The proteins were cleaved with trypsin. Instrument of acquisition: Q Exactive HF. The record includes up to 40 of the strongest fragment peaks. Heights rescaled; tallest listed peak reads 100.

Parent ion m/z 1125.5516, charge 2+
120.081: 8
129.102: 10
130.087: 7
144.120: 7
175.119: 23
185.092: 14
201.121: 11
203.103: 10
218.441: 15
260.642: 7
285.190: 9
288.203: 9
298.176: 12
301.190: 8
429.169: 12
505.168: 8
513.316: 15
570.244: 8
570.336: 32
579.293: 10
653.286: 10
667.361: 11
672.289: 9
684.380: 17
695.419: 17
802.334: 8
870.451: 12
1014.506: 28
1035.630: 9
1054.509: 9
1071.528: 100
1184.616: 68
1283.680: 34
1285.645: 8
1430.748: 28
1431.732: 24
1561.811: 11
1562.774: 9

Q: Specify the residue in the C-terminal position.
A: That is arginine (R).

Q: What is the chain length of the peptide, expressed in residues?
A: The peptide is 21 residues long.

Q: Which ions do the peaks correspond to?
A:
120.081  Imm-F
175.119  y1
185.092  b2-H2O
201.121  internal-LS
203.103  b2
288.203  y2
298.176  b3-H2O
513.316  y4
570.336  y5
667.361  y6-NH3
672.289  b7-NH3
684.380  y6
802.334  b8-H2O
870.451  y7
1014.506  y9
1054.509  y10-NH3
1071.528  y10
1184.616  y11
1283.680  y12
1430.748  y13
1561.811  y14

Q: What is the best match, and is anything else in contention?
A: TTLSDGNMFVIGGSWNGPQLR (99%)

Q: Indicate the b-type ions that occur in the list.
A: b2.

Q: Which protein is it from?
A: Galactose oxidase (ALT_3262, A0AAN4PGI6, Aspergillus lentulus), residues 331 to 351; number of other genes with the same peptide: 1.